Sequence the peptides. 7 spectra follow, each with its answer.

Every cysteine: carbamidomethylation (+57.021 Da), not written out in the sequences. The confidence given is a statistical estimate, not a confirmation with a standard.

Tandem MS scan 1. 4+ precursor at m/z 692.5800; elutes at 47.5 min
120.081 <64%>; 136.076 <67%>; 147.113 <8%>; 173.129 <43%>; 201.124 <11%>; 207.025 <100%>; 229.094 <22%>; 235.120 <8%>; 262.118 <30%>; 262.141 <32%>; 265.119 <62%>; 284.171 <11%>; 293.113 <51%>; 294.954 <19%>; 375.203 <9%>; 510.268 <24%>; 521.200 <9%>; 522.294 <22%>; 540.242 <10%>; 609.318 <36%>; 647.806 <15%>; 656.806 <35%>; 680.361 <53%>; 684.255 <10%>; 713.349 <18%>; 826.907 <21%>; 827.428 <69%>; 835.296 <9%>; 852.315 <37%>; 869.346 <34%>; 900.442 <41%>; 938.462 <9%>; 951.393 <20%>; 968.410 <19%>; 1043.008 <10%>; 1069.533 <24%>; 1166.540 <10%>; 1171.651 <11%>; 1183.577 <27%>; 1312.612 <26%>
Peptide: YENNYNAVFNLLPHTENHSPEHK
Posterior probability: 99%
Competing matches: -
Intensity explained: 57%
Interpreted peaks:
- 147.113: y1
- 284.171: y2
- 510.268: y4
- 1312.612: y11
- 656.806: y11^2
- 713.349: y12^2
- 826.907: y14^2
- 900.442: y15^2
- 293.113: b2
- 521.200: b4
- 684.255: b5
- 869.346: b7
- 968.410: b8
- 647.806: y11-H2O^2
- 852.315: b7-NH3
- 951.393: b8-NH3
- 265.119: a2
- 229.094: internal NN
- 235.120: internal PH
- 262.118: internal FN
- 375.203: internal FNL
- 120.081: F immonium
- 136.076: Y immonium

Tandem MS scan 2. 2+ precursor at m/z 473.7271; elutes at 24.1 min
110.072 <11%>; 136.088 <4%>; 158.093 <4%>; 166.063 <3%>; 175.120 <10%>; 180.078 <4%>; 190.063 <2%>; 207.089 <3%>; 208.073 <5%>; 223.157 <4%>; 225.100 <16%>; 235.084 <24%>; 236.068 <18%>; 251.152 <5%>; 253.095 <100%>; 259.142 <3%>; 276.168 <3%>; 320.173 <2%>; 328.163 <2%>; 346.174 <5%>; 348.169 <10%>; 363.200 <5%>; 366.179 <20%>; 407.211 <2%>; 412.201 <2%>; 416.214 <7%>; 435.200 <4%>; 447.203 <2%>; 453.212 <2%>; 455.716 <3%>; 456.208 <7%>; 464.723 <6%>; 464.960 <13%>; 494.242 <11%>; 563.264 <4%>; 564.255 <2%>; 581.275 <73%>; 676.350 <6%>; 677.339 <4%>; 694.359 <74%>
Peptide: DHLSMSTR
Posterior probability: 99%
Competing matches: -
Intensity explained: 85%
Interpreted peaks:
- 175.120: y1
- 276.168: y2
- 363.200: y3
- 494.242: y4
- 581.275: y5
- 694.359: y6
- 416.214: y7^2
- 253.095: b2
- 366.179: b3
- 453.212: b4
- 158.093: y1-NH3
- 259.142: y2-NH3
- 346.174: y3-NH3
- 563.264: y5-H2O
- 676.350: y6-H2O
- 677.339: y6-NH3
- 407.211: y7-H2O^2
- 235.084: b2-H2O
- 348.169: b3-H2O
- 435.200: b4-H2O
- 225.100: a2
- 464.723: prec-H2O^2
- 223.157: internal HL-CO
- 251.152: internal HL
- 110.072: H immonium

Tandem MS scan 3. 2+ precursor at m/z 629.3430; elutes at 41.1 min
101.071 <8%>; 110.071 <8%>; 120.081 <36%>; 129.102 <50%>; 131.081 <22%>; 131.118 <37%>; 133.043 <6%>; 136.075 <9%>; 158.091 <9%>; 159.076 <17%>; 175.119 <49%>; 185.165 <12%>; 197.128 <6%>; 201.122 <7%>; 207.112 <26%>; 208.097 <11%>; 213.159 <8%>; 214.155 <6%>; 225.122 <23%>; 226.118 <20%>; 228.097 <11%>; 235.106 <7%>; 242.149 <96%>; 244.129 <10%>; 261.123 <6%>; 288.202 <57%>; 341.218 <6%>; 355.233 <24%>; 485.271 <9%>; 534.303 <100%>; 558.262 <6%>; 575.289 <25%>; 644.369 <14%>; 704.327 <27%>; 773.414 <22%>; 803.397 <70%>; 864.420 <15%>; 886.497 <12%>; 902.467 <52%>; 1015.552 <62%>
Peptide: LQLVVENSAQR isolated at M+1
Posterior probability: 90%
Competing matches: -
Intensity explained: 52%
Interpreted peaks:
- 175.119: y1
- 575.289: y5
- 704.327: y6
- 803.397: y7
- 902.467: y8
- 1015.552: y9
- 242.149: b2
- 355.233: b3
- 158.091: y1-NH3
- 558.262: y5-NH3
- 225.122: b2-NH3
- 214.155: a2
- 131.081: internal SA-CO
- 159.076: internal SA
- 185.165: internal LV-CO
- 213.159: internal LV
- 341.218: internal QLV
- 101.071: Q immonium

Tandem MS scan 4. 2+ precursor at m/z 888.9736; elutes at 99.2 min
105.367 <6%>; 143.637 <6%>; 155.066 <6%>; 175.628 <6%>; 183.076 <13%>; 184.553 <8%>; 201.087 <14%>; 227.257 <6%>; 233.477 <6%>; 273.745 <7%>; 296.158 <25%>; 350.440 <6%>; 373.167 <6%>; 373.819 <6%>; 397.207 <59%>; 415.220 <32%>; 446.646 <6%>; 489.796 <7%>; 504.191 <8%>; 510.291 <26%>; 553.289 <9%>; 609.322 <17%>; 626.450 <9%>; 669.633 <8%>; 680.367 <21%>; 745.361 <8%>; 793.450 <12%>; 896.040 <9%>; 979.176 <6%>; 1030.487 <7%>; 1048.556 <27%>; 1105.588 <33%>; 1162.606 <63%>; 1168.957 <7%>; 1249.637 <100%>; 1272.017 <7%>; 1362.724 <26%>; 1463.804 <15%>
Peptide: (ac)-ASLTLSGGPSALAFDLSK
Posterior probability: 99%
Competing matches: -
Intensity explained: 74%
Interpreted peaks:
- 609.322: y5
- 680.367: y6
- 793.450: y7
- 1048.556: y10
- 1105.588: y11
- 553.289: y11^2
- 1162.606: y12
- 1249.637: y13
- 1362.724: y14
- 201.087: b2
- 415.220: b4
- 183.076: b2-H2O
- 296.158: b3-H2O
- 397.207: b4-H2O
- 510.291: b5-H2O

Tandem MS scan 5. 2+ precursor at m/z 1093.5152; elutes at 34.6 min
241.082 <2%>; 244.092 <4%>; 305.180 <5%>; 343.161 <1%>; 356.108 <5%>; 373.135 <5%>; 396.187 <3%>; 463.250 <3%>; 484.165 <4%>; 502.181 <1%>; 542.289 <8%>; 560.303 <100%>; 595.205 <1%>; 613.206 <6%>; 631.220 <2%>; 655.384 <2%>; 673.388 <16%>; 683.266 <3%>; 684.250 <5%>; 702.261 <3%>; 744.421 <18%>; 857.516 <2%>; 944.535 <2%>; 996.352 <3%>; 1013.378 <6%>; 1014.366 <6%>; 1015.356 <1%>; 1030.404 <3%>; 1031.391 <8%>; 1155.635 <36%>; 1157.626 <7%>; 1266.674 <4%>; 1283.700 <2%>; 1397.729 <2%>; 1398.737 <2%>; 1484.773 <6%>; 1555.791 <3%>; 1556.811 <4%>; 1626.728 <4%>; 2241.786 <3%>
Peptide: EEDQQ(deam)ASNQPNSIALPGTSAK
Posterior probability: 99%
Competing matches: -
Intensity explained: 90%
Interpreted peaks:
- 305.180: y3
- 463.250: y5
- 560.303: y6
- 673.388: y7
- 744.421: y8
- 857.516: y9
- 944.535: y10
- 1155.635: y12
- 1283.700: y13
- 1397.729: y14
- 1484.773: y15
- 1555.791: y16
- 502.181: b4
- 631.220: b5
- 702.261: b6
- 1031.391: b9
- 1626.728: b15
- 542.289: y6-H2O
- 655.384: y7-H2O
- 1266.674: y13-NH3
- 241.082: b2-H2O
- 356.108: b3-H2O
- 484.165: b4-H2O
- 613.206: b5-H2O
- 684.250: b6-H2O
- 1013.378: b9-H2O
- 1014.366: b9-NH3
- 244.092: internal DQ
- 343.161: internal PGTS
- 373.135: internal EDQ
- 1398.737: y14 isotope

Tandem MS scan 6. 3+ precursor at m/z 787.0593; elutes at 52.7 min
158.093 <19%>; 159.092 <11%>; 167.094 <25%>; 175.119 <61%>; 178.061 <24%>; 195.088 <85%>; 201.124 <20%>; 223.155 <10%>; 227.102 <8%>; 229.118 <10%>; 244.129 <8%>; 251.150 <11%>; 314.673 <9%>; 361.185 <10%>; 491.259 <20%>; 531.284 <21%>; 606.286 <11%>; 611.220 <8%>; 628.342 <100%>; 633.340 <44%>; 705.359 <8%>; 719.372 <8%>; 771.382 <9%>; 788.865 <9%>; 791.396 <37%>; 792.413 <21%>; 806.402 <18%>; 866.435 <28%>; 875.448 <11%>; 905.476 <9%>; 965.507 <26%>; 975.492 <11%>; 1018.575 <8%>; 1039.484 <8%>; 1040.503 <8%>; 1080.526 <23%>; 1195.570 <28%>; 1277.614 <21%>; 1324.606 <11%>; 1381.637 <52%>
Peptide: (carb)-KELIEKGHWDDVFLDSTQR
Posterior probability: 99%
Competing matches: -
Intensity explained: 33%
Interpreted peaks:
- 175.119: y1
- 491.259: y4
- 606.286: y5
- 719.372: y6
- 866.435: y7
- 965.507: y8
- 1080.526: y9
- 1195.570: y10
- 1381.637: y11
- 158.093: y1-NH3
- 159.092: W immonium

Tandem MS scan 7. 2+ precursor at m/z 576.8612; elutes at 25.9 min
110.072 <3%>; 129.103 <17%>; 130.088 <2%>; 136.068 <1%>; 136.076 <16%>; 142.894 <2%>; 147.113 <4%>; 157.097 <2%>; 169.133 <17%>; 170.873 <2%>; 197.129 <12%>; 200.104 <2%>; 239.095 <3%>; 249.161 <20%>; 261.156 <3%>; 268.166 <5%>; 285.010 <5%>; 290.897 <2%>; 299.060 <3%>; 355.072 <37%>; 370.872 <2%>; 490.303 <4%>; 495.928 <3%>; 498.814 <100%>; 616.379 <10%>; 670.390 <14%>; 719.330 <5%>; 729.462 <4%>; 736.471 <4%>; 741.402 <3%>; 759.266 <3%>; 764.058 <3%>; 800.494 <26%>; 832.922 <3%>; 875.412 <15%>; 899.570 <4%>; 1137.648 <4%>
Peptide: GVPVAIKQVNK
Posterior probability: 99%
Competing matches: -
Intensity explained: 58%
Interpreted peaks:
- 147.113: y1
- 261.156: y2
- 616.379: y5
- 729.462: y6
- 800.494: y7
- 899.570: y8
- 498.814: y9^2
- 157.097: b2
- 130.088: y1-NH3
- 490.303: y9-NH3^2
- 129.103: a2
- 169.133: internal VP-CO
- 197.129: internal VP
- 268.166: internal PVA

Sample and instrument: The sample was sourced from Homo sapiens. Digestion of the proteins employed trypsin. The method of fragmentation was HCD.